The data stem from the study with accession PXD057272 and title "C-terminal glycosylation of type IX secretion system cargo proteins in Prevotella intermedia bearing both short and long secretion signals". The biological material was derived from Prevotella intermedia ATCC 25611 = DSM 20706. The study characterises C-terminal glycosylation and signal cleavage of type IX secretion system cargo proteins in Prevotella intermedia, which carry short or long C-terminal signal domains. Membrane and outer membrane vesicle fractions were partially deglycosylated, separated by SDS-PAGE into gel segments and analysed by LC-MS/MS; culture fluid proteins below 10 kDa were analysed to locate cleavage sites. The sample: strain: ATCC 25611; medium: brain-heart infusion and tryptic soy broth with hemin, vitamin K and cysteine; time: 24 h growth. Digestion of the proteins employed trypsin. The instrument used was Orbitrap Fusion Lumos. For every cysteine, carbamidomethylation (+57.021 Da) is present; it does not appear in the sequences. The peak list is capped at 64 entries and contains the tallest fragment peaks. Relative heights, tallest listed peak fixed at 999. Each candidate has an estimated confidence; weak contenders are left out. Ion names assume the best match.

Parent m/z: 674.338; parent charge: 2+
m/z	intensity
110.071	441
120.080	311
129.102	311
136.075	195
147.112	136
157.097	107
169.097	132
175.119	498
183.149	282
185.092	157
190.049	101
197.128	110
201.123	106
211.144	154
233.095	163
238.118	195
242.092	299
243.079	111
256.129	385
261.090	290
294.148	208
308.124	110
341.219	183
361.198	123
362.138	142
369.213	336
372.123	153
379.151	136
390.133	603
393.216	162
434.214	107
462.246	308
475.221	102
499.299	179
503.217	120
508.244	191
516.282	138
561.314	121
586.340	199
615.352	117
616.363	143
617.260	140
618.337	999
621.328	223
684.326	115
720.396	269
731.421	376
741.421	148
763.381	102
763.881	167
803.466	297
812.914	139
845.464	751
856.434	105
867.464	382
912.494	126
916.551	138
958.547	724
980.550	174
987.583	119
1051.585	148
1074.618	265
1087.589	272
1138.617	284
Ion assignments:
* 175.12 = y(1) +R
* 361.20 = y(2) +W
* 462.25 = y(3) +T
* 561.31 = y(4) +V
* 618.34 = y(5) +G
* 731.42 = y(6) +I
* 845.46 = y(7) +N
* 958.55 = y(8) +L
* 1087.59 = y(9) +E
* 261.09 = b(2) +(ac)-MS
* 390.13 = b(3) +E
* 503.22 = b(4) +L
* 617.26 = b(5) +N
* 243.08 = b(2)-H2O
* 372.12 = b(3)-H2O
* 233.10 = a(2)
* 362.14 = a(3)
* 475.22 = a(4)
* 341.22 = int. LNI
Sequence: (ac)-MSELNIGVTWR
Certainty: 85%
PTMs: acetylation on the N-terminus | Formula: C59H94N16O18S | Theoretical neutral mass: 1346.6653 Da | Intensity explained: 42% | Bond coverage: 9 of 10 | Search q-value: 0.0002 | Order not shown by the fragments: M1-S2